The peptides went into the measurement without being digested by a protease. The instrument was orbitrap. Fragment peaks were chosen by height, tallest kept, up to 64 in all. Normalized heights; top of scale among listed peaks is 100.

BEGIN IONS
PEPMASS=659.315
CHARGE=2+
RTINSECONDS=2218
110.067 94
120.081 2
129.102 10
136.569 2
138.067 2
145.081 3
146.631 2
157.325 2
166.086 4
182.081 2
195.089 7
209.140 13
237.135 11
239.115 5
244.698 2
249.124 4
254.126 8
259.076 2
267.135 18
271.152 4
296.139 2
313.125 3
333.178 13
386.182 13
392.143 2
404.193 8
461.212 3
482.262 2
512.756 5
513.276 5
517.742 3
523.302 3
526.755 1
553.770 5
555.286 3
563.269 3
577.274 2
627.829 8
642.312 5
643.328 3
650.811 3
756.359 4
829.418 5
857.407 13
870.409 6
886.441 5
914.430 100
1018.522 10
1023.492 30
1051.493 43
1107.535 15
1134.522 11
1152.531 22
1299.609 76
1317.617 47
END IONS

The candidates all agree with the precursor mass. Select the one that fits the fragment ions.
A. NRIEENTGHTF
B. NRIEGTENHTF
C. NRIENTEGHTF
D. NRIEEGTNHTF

A
b and y ions that find a matching peak: 12 for A, 8 for B, 10 for C and 9 for D.

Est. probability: 99%
Fragment assignments:
166.086: y1
267.135: y2
404.193: y3
461.212: y4
271.152: b2
513.276: b4
642.312: b5
756.359: b6
857.407: b7
914.430: b8
1051.493: b9
1152.531: b10
249.124: y2-H2O
386.182: y3-H2O
254.126: b2-NH3
517.742: b9-NH3²⁺
1134.522: b10-H2O
829.418: a7
886.441: a8
1023.492: a9
650.811: prec-NH3²⁺
1317.617: prec
195.089: int. GH
239.115: int. HT
120.081: Imm-F